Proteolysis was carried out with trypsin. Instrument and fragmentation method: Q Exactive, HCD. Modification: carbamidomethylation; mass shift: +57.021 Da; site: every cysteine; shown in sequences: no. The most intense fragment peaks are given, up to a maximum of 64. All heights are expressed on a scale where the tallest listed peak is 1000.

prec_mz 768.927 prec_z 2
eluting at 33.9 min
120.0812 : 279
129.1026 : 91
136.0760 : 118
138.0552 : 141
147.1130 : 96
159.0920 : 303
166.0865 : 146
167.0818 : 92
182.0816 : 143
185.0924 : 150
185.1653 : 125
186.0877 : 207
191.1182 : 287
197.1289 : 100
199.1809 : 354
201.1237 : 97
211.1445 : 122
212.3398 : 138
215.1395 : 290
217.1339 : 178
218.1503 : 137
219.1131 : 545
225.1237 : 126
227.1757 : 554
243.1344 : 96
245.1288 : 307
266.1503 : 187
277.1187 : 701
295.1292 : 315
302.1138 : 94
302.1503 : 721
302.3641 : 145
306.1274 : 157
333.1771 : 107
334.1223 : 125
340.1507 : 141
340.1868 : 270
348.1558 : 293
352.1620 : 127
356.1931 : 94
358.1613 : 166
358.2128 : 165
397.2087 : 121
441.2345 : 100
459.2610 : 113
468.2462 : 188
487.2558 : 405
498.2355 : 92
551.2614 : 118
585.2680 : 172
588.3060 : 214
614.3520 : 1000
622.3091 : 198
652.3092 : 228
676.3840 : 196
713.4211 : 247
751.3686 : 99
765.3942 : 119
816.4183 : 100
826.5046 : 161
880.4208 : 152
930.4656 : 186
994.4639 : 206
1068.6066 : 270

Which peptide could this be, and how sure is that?
* ANPSVNQLVPALDAK | confident

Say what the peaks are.
y(1)-H2O 129.10; y(1) 147.11; b(2) 186.09; y(2)-NH3 201.12; y(2) 218.15; y(3) 333.18; b(4)-H2O 352.16; y(6) 614.35; y(13)(2+) 676.38; y(7) 713.42; y(8) 826.50; y(10) 1068.61

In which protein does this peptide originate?
Major outer membrane protein (JBK99_15245, A0AAN5Q3G7), residues 277 to 291; it is shared, with other genes numbering 3.

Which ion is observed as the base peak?
m/z 614.3520 represents y(6), namely the last 6 residues (PALDAK), charge 1+.

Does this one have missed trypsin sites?
Count: 0.